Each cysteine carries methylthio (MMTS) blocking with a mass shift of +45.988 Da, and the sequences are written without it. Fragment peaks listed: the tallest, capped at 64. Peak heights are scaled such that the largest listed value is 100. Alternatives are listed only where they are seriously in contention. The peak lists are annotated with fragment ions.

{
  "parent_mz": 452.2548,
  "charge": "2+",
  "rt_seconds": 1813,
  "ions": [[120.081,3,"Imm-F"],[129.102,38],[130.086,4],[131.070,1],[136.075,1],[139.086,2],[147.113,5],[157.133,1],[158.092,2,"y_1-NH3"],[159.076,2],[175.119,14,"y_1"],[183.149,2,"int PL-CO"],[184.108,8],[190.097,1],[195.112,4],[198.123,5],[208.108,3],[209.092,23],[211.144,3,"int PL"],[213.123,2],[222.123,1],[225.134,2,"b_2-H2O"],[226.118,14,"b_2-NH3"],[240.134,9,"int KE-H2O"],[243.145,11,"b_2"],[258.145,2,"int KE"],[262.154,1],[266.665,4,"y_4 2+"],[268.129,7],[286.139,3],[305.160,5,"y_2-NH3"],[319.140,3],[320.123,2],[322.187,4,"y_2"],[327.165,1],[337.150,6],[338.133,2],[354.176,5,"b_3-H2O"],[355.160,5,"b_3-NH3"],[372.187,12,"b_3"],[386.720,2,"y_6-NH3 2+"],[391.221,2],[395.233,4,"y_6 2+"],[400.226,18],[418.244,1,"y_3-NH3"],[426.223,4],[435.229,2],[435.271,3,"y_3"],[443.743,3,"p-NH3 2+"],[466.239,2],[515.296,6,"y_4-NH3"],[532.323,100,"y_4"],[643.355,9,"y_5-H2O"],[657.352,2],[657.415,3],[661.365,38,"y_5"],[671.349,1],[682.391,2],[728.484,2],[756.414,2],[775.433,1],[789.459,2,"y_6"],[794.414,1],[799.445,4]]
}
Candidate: NKEPLFR
Confidence: high
Elemental formula: C41H66N12O11; Theoretical neutral mass: 902.4974 Da; Mass error: -2.6 ppm; Share of listed intensity explained: 61%; Bond coverage: 6 of 6; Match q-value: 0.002; Precursor neutral mass: 902.495 Da

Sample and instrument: The material is from Marchantia polymorpha. Protease: trypsin. The fragmentation method was HCD, and the measurements were made on Orbitrap Exploris 480.